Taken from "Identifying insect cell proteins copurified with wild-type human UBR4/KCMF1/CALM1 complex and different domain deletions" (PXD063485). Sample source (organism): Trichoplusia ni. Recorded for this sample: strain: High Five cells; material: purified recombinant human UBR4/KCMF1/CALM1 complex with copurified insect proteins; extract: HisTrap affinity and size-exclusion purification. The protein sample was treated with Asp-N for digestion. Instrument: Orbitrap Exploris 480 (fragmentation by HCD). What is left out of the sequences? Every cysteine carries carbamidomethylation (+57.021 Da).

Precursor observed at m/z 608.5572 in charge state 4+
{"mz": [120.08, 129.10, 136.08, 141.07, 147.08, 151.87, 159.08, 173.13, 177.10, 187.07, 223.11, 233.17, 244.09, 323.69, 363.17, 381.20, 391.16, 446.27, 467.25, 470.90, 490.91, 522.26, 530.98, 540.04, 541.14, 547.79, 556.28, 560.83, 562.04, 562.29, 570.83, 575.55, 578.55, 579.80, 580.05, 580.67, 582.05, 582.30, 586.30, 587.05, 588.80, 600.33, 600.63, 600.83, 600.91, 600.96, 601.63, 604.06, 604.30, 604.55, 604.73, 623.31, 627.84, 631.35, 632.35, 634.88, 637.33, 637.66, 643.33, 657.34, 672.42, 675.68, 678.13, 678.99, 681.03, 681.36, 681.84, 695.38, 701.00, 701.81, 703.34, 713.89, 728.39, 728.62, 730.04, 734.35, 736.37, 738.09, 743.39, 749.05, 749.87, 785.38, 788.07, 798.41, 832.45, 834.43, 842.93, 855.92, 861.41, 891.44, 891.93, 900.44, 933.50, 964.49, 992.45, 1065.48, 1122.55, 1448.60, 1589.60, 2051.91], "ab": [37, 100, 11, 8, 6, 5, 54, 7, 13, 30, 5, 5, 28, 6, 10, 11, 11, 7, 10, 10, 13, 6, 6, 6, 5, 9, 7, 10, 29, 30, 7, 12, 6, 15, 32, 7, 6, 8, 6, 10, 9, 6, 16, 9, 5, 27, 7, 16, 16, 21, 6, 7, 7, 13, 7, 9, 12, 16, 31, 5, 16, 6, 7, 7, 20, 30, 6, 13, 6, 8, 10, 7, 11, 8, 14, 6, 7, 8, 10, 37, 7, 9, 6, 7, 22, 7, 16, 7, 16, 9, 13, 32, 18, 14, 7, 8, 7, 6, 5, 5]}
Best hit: DAGFIKN(deam)GGRALCHTCNARIKA
Confidence: confident
Modifications: deamidation on N7 | Molecular formula: C101H167N35O31S2 | Calculated mass: 2430.2009 Da | Share of listed intensity explained: 54% | Source protein: LIM domain-containing protein (LOC113496330, A0A7E5VSH9)
Peak labels: imm F 120.08, a2 159.08, b2 187.07, b3 244.09, a4 363.17, b4 391.16, int(GFIK) 446.27, y8++ 467.25, y19++++ 547.79, y20++++ 562.04, y15+++ 562.29, y21++++ 579.80, y21++++ M+1 580.05, y16+++ 600.63, y16+++ M+1 600.96, precursor-H2O++++ 604.06, precursor-NH3++++ 604.30, precursor-NH3++++ M+1 604.55, b6 632.35, y17+++ 643.33, y6 672.42, y18+++ 681.03, y18+++ M+1 681.36, b19+++ 701.00, y19+++ 730.04, y20+++ 749.05, b14++ 749.87, y7 832.45, y15++ 842.93, b9 861.41, y16-H2O++ 891.44, y16-NH3++ 891.93, y16++ 900.44, y8 933.50, y17++ 964.49